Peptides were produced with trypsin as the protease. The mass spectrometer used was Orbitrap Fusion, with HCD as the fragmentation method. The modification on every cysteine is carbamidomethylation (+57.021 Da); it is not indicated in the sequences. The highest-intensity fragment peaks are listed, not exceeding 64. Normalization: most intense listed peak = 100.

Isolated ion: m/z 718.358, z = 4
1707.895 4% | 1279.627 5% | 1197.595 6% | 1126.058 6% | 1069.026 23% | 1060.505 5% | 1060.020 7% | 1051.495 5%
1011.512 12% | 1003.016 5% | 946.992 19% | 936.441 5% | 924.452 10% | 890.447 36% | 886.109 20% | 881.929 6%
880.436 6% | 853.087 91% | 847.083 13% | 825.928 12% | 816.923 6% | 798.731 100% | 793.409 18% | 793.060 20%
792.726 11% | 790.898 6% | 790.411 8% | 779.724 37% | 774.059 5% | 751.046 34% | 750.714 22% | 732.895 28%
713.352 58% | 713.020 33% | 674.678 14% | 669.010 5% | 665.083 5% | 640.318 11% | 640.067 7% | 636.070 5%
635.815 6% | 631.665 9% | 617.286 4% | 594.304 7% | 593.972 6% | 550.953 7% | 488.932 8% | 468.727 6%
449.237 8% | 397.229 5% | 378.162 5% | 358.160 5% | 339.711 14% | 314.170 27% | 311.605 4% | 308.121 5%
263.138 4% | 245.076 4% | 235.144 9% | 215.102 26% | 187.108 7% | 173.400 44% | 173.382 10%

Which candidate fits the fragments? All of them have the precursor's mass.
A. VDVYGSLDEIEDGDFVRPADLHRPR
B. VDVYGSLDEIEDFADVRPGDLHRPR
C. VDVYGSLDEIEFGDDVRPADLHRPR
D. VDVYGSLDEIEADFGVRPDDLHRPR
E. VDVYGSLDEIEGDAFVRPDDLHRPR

D, i.e. VDVYGSLDEIEADFGVRPDDLHRPR.

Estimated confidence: 0.99
Annotation: 798.731 y(21)+++, 853.087 y(22)+++, 713.352 y(18)+++ isotope, 779.724 y(20)+++, 890.447 y(15)++, 751.046 y(19)+++ isotope, 713.020 y(18)+++, 732.895 y(12)++, 314.170 b(3), 215.102 b(2), 1069.026 y(18)++, 750.714 y(19)+++, 886.109 y(23)+++, 946.992 y(16)++, 339.711 y(5)++, 674.678 y(17)+++, 1011.512 y(17)++, 825.928 y(14)++, 640.318 y(22)++++ isotope, 924.452 y(24)+++, 631.665 y(16)+++, 235.144 int. VY-CO, 790.411 y(13)++, 488.932 y(12)+++, 594.304 y(15)+++ isotope, 640.067 y(22)++++, 550.953 y(14)+++, 187.108 a(2), 1060.020 y(18)-H2O++, 1197.595 y(21)++, 881.929 y(15)-NH3++, 816.923 y(14)-H2O++, 593.972 y(15)+++, 358.160 int. LDE, 1060.505 y(18)-NH3++, 397.229 y(6)++, 245.076 int. DE, 263.138 int. VY